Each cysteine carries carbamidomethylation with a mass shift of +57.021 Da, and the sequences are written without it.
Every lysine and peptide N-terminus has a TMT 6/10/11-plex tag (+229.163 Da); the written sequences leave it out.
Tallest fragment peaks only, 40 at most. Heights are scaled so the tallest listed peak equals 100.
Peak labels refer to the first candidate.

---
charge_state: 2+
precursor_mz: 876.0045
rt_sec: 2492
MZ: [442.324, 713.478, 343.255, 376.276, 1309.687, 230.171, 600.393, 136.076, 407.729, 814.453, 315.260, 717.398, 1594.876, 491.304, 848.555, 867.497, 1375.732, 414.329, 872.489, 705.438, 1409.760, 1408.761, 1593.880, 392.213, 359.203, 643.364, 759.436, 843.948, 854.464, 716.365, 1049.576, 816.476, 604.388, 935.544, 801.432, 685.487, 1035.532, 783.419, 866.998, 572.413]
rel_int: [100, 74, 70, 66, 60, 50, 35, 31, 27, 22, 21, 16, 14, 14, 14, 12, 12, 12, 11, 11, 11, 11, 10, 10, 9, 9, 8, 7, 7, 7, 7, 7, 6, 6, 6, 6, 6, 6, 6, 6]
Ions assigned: 376.276 [y1 +K] | 491.304 [y2 +D] | 604.388 [y3 +L] | 705.438 [y4 +T] | 1049.576 [y7 +NTE] | 1309.687 [y9 +PY] | 1408.761 [y10 +V] | 343.255 [b1 +I] | 442.324 [b2 +V] | 816.476 [b5 +PYN] | 1375.732 [b10] | 315.260 [a1] | 414.329 [a2] | 866.998 [precursor-H2O 2+] | 867.497 [precursor-NH3 2+] | 136.076 [imm Y] | 230.171 [whole tag] | 1409.760 [y10 iso1]
First choice: IVPYNTETLDK
Posterior probability: 99%
Monoisotopic mass: 1749.9918 Da; Explained intensity: 61%; Protein match: Phosphoinositide-3-kinase adaptor protein 1 (Pik3ap1, F1M784); Stretches of unproven order: P3-Y4, T6-E7

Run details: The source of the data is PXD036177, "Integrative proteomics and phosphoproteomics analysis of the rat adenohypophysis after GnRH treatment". The sample comes from Rattus norvegicus. The sample: material: adenohypophysis; multiplexed conditions: negative control and GnRH (gonadorelin) treated. The protease used was trypsin. Instrument: Q Exactive HF; fragmentation: HCD.